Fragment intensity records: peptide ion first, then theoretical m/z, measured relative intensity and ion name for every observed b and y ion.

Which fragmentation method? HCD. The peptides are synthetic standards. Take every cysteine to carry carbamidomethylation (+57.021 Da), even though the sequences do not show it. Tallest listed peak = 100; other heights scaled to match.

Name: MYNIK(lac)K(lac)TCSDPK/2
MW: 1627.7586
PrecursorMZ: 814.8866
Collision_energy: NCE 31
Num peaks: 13
147.113 36 y1
244.166 100 y2
295.111 23 b2
359.193 10 y3
409.154 73 b3
446.225 16 y4
522.238 9 b4
606.255 9 y5
610.813 2 y9++
722.354 4 b5
907.419 5 y7
1183.549 1 b8
1334.662 1 y10

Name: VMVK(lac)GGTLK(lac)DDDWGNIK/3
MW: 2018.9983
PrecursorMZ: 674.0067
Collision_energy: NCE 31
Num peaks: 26
147.113 100 y1
231.116 65 b2
260.197 24 y2
309.174 11 y5++
330.185 29 b3
374.240 45 y3
424.201 8 y7++
431.261 75 y4
481.714 5 y8++
530.301 19 b4
581.772 15 y9++
587.322 11 b5
617.341 64 y5
644.826 12 b11++
702.340 18 b12++
732.367 33 y6
745.391 17 b7
823.890 10 b14++
845.918 7 y14++
847.394 49 y7
858.475 6 b8
962.421 86 y8
1162.537 29 y9
1288.645 9 b11
1490.712 2 y13
1690.828 2 y14

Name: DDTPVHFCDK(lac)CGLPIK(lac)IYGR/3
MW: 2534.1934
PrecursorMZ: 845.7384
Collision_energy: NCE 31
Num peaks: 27
175.119 22 y1
231.061 9 b2
232.140 8 y2
332.109 7 b3
354.706 3 y5++
395.204 24 y3
459.774 42 y7++
508.288 14 y4
516.316 1 y8++
665.289 6 b6
708.404 18 y5
782.414 2 y12++
812.357 7 b7
821.488 7 y6
857.864 1 b14++
862.429 1 y13++
914.406 2 b15++
918.541 100 y7
1014.464 1 b16++
1031.625 5 y8
1054.027 1 y16++
1087.415 1 b9
1088.646 9 y9
1153.077 1 y18++
1210.590 3 y19++
1287.531 6 b10
1714.720 2 b14

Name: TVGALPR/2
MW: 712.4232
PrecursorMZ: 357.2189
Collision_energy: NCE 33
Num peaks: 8
175.119 45 y1
201.123 4 b2
257.161 1 y5++
258.145 5 b3
272.172 100 y2
329.182 1 b4
385.256 25 y3
513.314 1 y5

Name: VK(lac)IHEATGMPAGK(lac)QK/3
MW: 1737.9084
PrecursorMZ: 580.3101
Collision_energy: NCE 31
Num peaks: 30
147.113 14 y1
275.171 4 y2
275.671 1 b4++
300.192 7 b2
340.192 5 b5++
350.703 89 y6++
375.711 7 b6++
413.276 4 b3
416.223 1 y7++
426.235 11 b7++
454.745 15 b8++
475.287 3 y3
495.258 4 y9++
520.266 3 b9++
532.309 53 y4
550.335 8 b4
595.298 3 y11++
603.346 31 y5
663.827 1 y12++
679.377 11 b5
700.399 100 y6
720.369 3 y13++
750.414 9 b6
820.427 1 y14++
831.439 4 y7
851.462 2 b7
908.484 38 b8
989.508 2 y9
1039.524 11 b9
1207.614 1 b11

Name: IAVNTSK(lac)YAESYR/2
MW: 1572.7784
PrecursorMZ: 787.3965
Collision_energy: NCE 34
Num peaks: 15
175.119 62 y1
185.128 100 b2
284.197 9 b3
338.182 21 y2
425.214 30 y3
499.287 4 b5
554.257 25 y4
625.294 48 y5
788.357 45 y6
988.473 50 y7
1075.505 74 y8
1176.553 67 y9
1290.596 85 y10
1389.664 28 y11
1460.702 9 y12

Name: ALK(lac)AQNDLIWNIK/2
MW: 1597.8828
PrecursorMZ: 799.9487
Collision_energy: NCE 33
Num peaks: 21
147.113 21 y1
185.128 19 b2
260.197 19 y2
374.240 41 y3
385.245 94 b3
456.282 13 b4
560.319 100 y4
584.340 3 b5
613.332 1 b10++
673.403 33 y5
698.383 1 b6
707.888 3 y11++
786.487 23 y6
813.410 5 b7
901.514 18 y7
926.494 3 b8
1015.557 36 y8
1039.578 2 b9
1143.616 38 y9
1214.653 86 y10
1414.769 13 y11

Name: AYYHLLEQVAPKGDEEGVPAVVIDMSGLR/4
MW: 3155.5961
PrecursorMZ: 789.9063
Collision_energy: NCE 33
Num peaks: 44
175.119 12 y1
235.108 3 b2
288.203 3 y2
345.224 11 y3
396.208 1 y7++
398.171 1 b3
432.257 15 y4
445.742 1 y8++
509.753 3 b8++
535.230 21 b4
559.287 2 b9++
563.297 46 y5
579.321 28 y11++
594.806 1 b10++
634.307 1 b17+++
648.314 29 b5
678.324 73 y6
707.380 1 b12++
735.891 1 b13++
761.398 22 b6
789.406 12 b22+++
791.408 100 y7
793.404 14 b14++
843.922 1 y16++
857.925 6 b15++
890.476 91 y8
922.447 3 b16++
936.480 1 y18++
950.957 30 b17++
989.545 46 y9
1000.492 25 b18++
1018.499 30 b8
1049.018 1 b19++
1060.582 25 y10
1084.537 9 b20++
1117.568 47 b9
1134.071 3 b21++
1134.089 3 y22++
1157.635 48 y11
1188.605 77 b10
1285.658 2 b11
1413.753 2 b12
1585.801 1 b14
1999.976 1 b18

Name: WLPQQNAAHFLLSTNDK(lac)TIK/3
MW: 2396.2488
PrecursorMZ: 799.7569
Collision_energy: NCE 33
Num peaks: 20
147.113 22 y1
260.197 17 y2
300.171 25 b2
361.245 15 y3
561.361 21 y4
676.377 9 y11++
676.388 9 y5
744.906 9 y12++
790.430 12 y6
861.442 14 b15++
891.478 25 y7
936.994 10 y16++
978.510 70 y8
1049.550 100 y18++
1091.594 52 y9
1204.678 37 y10
1351.747 28 y11
1488.806 21 y12
1559.843 11 y13
1630.880 6 y14

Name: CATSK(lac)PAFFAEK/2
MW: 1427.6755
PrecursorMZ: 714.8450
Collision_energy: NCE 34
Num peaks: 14
147.113 24 y1
276.155 5 y2
347.193 13 y3
405.213 2 y7++
494.261 19 y4
505.271 4 y8++
620.271 1 b5
641.329 13 y5
712.366 6 y6
809.419 100 y7
1009.535 13 y8
1096.567 17 y9
1197.615 21 y10
1268.652 3 y11